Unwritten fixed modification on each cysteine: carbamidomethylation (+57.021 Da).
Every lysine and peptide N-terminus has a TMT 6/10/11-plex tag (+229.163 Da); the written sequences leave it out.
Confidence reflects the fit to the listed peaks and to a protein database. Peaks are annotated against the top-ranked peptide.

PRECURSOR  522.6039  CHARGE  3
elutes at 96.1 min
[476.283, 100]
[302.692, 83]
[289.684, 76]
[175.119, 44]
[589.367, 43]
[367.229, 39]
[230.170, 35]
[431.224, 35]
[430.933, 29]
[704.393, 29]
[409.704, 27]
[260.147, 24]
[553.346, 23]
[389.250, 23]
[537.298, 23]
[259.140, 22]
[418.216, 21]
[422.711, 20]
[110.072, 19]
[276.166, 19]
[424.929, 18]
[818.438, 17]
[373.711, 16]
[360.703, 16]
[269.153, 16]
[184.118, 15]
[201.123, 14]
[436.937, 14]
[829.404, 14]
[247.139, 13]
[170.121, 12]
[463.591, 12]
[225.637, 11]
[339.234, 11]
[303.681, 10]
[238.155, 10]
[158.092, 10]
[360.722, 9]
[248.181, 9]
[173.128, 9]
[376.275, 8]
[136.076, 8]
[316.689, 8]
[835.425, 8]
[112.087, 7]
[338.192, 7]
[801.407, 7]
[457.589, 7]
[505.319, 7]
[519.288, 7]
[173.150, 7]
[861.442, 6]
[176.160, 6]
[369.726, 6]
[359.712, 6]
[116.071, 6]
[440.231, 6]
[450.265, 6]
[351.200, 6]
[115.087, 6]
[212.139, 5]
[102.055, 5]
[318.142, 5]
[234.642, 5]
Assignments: 175.119: y1, 276.166: y2, 389.250: y3, 476.283: y4, 589.367: y5, 704.393: y6, 818.438: y7, 367.229: b1, 184.118: b1^2+, 234.642: b2^2+, 318.142: b3^2+, 158.092: y1-17, 259.140: y2-17, 801.407: y7-17, 450.265: b2-18, 225.637: b2-18^2+, 537.298: b3-98, 269.153: b3-98^2+, 440.231: b6-98^2+, 339.234: a1, 173.128: internal-LS-28, 201.123: internal-LS, 110.072: immonium H, 112.087: immonium R-17, 230.170: intact tag
Rank 1: HTS[+79.9663]LNDLSLTR
How sure: 55%
Close rivals: HT[+79.9663]SLNDLSLTR (prob. 45%)
Localization is not certain.
Taxon: Mus musculus

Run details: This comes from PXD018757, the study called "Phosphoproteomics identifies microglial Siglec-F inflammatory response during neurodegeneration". Biological source: Mus musculus. Sample details: method: TMT labelled, phosphopeptide enrichment, LC-MS/MS. Protease for the digest: trypsin. Acquired with HCD fragmentation.